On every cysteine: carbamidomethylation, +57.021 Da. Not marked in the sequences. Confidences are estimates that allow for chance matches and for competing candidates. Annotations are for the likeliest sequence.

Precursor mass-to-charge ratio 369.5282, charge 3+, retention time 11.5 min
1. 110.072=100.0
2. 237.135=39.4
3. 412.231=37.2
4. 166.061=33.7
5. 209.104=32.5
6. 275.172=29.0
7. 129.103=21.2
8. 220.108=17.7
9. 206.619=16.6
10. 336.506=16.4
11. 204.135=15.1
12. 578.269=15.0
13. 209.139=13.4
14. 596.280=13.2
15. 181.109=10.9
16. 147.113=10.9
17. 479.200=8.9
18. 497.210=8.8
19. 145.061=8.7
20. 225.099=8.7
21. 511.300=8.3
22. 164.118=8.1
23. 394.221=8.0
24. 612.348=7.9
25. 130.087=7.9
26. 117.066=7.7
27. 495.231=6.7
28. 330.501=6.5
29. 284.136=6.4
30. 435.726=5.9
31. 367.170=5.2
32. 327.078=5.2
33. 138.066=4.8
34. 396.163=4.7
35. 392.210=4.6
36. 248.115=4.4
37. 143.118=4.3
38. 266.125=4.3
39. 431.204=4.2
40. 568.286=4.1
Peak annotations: y1 147.113, y2 204.135, y3 275.172, y4 412.231, y4++ 206.619, y5 511.300, y6 612.348, y8++ 392.210, y9++ 435.726, y10+++ 336.506, b2 237.135, b5 495.231, b6 596.280, y1-H2O 129.103, y1-NH3 130.087, y4-H2O 394.221, b6-H2O 578.269, a2 209.139, a6 568.286, internal SG-CO 117.066, internal SG 145.061, internal HA-CO 181.109, internal HA 209.104, internal HS 225.099, internal HAG 266.125, internal HSGN 396.163, imm H 110.072
Ranking:
1. VHSGNTVHAGK 0.99
Modifications: none; Chemical formula: C46H75N17O15; Precursor error: -0.1 ppm; Intensity explained: 80%; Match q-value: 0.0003; Order taken from the database: G4-N5

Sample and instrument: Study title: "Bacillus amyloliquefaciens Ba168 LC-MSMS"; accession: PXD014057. Sample organism: Bacillus amyloliquefaciens. Sample details: strain: Ba168 (CGMCC 6462); material: culture supernatant proteins; medium: inorganic nitrogen medium (glucose, ammonium sulfate); time: 72 h; extract: ammonium sulfate precipitate, tryptic digest. Enzymatic digestion was performed using trypsin. These spectra were measured on Q Exactive.